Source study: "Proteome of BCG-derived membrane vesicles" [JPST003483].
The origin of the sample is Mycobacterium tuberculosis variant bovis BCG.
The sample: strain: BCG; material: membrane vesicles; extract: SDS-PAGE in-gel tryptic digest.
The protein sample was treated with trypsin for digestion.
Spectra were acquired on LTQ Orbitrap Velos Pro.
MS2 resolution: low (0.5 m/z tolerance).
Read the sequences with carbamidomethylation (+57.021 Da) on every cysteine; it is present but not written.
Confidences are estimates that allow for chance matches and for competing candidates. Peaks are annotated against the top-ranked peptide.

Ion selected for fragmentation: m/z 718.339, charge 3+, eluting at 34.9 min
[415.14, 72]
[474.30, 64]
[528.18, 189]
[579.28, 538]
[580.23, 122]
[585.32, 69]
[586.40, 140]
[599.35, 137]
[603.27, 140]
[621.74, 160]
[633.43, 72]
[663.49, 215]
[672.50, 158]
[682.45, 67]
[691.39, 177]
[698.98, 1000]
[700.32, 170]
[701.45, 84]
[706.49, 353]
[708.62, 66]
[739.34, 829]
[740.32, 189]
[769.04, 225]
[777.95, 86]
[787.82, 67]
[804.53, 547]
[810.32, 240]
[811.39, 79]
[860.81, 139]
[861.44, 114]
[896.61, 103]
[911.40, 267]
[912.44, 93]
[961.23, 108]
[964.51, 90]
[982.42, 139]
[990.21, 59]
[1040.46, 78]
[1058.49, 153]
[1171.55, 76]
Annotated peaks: 579.28 = y4 | 739.34 = y5 | 810.32 = y6 | 911.40 = y7 | 982.42 = y8 | 777.95 = y14++ | 415.14 = b4 | 528.18 = b5 | 599.35 = b6 | 700.32 = b7 | 1058.49 = b11 | 1171.55 = b12 | 586.40 = b12++ | 621.74 = b13++ | 672.50 = b14++ | 787.82 = b16++ | 990.21 = b19++ | 964.51 = y8-H2O | 769.04 = y14-H2O++ | 804.53 = y15-H2O++ | 896.61 = y17-H2O++ | 682.45 = b7-H2O | 1040.46 = b11-H2O | 663.49 = b14-H2O++ | 698.98 = b15-H2O++ | 580.23 = y4 13C | 701.45 = b7 13C | 740.32 = y5 13C | 811.39 = y6 13C | 912.44 = y7 13C
Rank 1: VDEALATDATAIATACPFCR [very high]
Modified residues: only the fixed ones
Monoisotopic mass: 2151.9929 Da
Explained intensity: 83%
Bonds covered: 11 of 19
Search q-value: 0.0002
Neutral mass: 2151.995 Da
Residues the ladder does not order: V1-A4, D8-A11, P17-C19